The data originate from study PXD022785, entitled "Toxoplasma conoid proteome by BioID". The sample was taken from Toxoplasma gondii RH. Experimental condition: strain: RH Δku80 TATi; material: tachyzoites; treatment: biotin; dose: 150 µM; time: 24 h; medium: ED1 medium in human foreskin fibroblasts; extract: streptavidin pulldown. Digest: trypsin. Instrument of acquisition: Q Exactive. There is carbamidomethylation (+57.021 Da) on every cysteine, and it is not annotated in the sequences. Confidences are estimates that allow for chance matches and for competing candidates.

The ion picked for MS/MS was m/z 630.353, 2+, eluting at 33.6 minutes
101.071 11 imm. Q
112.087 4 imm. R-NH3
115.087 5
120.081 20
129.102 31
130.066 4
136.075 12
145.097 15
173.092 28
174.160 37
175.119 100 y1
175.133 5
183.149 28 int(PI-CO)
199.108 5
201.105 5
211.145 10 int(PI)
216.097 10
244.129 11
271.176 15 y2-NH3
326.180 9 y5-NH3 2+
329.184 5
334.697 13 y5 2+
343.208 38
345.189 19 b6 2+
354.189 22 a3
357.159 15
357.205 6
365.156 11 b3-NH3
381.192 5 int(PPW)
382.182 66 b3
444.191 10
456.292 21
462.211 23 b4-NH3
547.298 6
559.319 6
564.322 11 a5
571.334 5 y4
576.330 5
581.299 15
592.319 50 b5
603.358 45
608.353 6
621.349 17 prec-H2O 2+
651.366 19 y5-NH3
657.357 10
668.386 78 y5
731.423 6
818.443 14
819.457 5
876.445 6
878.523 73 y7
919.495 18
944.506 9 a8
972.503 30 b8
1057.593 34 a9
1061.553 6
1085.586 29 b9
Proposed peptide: [Gln->pyro-Glu]-QNRPIPPWIR
Match confidence: 99%
Other contenders: n/a
Mods: cyclisation to pyroglutamate on the N-terminus | Elemental formula: C59H90N18O13 | Calculated mass: 1258.6935 Da | Bond coverage: 5 of 9 | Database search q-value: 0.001 | Precursor neutral mass: 1258.691 Da | Residues whose order the peaks leave open: Q1-R3, P4-I5, P7-W8